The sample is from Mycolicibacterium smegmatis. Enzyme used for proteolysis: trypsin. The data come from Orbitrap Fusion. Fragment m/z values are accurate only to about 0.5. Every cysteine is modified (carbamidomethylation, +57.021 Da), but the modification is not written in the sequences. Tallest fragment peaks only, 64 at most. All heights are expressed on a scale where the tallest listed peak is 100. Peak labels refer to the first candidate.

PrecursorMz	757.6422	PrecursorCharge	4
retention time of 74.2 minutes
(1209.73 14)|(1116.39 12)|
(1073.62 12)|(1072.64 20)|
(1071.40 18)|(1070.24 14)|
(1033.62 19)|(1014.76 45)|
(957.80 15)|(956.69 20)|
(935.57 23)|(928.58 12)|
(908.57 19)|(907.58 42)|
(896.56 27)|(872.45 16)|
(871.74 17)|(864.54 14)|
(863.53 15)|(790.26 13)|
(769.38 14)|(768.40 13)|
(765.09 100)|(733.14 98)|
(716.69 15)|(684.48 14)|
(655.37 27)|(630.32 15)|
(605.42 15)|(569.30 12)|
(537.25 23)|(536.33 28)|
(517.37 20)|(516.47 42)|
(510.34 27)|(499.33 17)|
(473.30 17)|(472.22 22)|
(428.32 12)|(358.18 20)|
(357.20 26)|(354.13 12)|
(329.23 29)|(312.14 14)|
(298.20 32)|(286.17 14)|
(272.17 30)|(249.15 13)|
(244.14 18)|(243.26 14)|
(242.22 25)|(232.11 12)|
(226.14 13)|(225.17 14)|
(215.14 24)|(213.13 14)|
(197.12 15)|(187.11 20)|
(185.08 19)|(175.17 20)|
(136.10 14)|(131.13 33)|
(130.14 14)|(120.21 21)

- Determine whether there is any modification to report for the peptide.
  Yes, namely oxidation on M19.

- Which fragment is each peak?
  175.17 y1; 232.11 y2; 329.23 y3; 499.33 y5; 655.37 y7; 768.40 y8; 896.56 y9; 1033.62 y10; 765.09 y15²⁺; 928.58 y18²⁺; 1116.39 y21²⁺; 215.14 b2; 312.14 y3-NH3; 197.12 b2-H2O; 298.20 b3-H2O; 187.11 a2; 120.21 imm. F

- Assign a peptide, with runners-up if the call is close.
  ITTAGPGAQEFVLVDPGGM(+15.99)HHQLGVGLPGR
Match probability: 99%

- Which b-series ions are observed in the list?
  b2.

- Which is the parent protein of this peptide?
  UDP-N-acetylmuramoyl-L-alanyl-D-glutamate--2,6-diaminopimelate ligase (murE, A0R021), residues 293 to 322.

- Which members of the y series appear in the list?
  y1, y2, y3, y5, y7, y8, y9, y10, y15, y18 and y21.

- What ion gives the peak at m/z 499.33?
  For m/z 499.33, the assignment is y5: the last 5 residues (GLPGR), charge 1+.